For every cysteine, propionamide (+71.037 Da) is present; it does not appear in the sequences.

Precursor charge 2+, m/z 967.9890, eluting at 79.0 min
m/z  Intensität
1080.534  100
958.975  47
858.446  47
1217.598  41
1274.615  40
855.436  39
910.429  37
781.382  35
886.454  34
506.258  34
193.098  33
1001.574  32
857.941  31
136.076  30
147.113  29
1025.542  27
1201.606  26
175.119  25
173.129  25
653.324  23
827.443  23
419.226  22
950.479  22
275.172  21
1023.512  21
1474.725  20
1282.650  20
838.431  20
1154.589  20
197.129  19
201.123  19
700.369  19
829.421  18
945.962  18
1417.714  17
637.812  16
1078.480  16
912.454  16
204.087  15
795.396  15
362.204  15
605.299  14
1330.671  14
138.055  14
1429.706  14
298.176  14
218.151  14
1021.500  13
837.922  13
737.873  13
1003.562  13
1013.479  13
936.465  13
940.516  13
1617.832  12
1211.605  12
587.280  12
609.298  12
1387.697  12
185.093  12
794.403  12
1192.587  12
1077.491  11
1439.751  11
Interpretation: no confident match

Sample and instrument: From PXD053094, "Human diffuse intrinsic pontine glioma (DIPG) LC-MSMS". The origin of the sample is Homo sapiens. Recorded for this sample: material: anti-Flag immunoprecipitate from whole-cell lysate; extract: Flag affinity pull-down, SDS-PAGE gel bands. Protease used: trypsin. For these measurements the instrument was Q Exactive HF and fragmentation was done by HCD.